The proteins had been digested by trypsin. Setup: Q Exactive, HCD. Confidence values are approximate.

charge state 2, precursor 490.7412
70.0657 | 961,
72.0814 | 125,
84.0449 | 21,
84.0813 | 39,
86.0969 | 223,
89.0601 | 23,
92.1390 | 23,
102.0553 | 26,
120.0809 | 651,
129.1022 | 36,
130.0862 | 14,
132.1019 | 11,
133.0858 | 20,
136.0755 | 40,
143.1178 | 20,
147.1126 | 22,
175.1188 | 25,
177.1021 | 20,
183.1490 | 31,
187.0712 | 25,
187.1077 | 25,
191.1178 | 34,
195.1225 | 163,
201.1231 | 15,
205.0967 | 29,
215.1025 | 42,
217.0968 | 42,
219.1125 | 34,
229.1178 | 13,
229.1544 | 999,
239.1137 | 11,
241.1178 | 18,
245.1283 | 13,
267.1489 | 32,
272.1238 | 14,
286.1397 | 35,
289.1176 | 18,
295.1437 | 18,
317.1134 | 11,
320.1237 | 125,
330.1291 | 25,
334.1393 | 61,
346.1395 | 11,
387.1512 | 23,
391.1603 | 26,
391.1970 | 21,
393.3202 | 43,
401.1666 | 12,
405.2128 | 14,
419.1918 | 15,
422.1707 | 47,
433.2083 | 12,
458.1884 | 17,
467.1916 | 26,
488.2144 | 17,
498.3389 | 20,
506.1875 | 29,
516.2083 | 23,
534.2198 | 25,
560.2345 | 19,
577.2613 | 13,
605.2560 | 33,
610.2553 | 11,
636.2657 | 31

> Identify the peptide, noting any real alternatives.
1. FGDVDAFPL [almost certain]

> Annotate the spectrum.
132.1019: y1 | 229.1544: y2 | 205.0967: b2 | 320.1237: b3 | 419.1918: b4 | 534.2198: b5 | 605.2560: b6 | 516.2083: b5-H2O | 177.1021: a2 | 391.1970: a4 | 577.2613: a6 | 187.0712: internal DA | 187.1077: internal DV-CO | 191.1178: internal AF-CO | 215.1025: internal DV | 219.1125: internal AF | 245.1283: internal FP | 272.1238: internal GDV | 286.1397: internal VDA | 330.1291: internal DVD | 334.1393: internal DAF | 387.1512: internal GDVD | 401.1666: internal DVDA | 433.2083: internal VDAF | 70.0657: immonium P | 72.0814: immonium V | 86.0969: immonium L/I | 120.0809: immonium F

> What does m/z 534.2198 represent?
The peak at m/z 534.2198 is assigned to b5, which represents the first 5 residues (FGDVD), charge 1+.

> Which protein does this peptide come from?
Malic protein NAD-binding protein (Cthe_0344, A3DCA3, Acetivibrio thermocellus), residues 98 to 106.